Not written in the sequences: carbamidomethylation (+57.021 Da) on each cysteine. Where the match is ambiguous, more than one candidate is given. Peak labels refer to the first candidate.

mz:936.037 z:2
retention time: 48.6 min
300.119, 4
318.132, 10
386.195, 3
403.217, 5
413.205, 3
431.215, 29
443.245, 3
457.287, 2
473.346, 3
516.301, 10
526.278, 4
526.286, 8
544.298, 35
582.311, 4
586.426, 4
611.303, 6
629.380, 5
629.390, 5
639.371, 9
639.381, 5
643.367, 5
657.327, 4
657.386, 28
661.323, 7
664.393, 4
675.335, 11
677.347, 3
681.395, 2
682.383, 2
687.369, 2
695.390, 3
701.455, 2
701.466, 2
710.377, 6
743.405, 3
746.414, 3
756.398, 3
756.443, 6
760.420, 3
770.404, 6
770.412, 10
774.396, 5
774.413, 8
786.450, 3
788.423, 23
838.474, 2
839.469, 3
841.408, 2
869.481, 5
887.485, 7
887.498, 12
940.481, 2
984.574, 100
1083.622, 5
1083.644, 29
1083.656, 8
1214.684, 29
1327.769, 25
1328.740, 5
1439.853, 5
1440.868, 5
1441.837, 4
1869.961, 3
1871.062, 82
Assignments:
- 473.346: y_4
- 586.426: y_5 +I
- 701.455: y_6 +D
- 984.574: y_9 +PGE
- 1083.644: y_10 +V
- 1214.684: y_11 +M
- 1327.769: y_12 +L
- 664.393: y_12^2
- 318.132: b_3 +TSE
- 431.215: b_4 +I
- 544.298: b_5 +I
- 657.386: b_6 +L
- 788.423: b_7 +M
- 887.485: b_8 +V
- 300.119: b_3-H2O
- 413.205: b_4-H2O
- 526.286: b_5-H2O
- 639.371: b_6-H2O
- 770.412: b_7-H2O
- 869.481: b_8-H2O
- 403.217: a_4
- 516.301: a_5
- 629.390: a_6
- 1871.062: precursor
- 457.287: internal-ILMV
- 611.303: internal-PGEDIV
Interpretation: TSEIILMVPGEDIVVKK, 99%
Chemical formula: C84H147N19O26S; Backbone bonds with an ion: 9 of 16; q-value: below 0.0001; Organism: Chryseobacterium nematophagum; Neutral mass: 1870.059 Da; Residues whose order the peaks leave open: T1-E3, P9-E11, V14-K17

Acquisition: The sample was prepared from Chryseobacterium nematophagum. Experimental condition: material: culture supernatant (secreted proteins); time: overnight culture; extract: TCA precipitation. Digested with trypsin. These spectra were measured on timsTOF HT.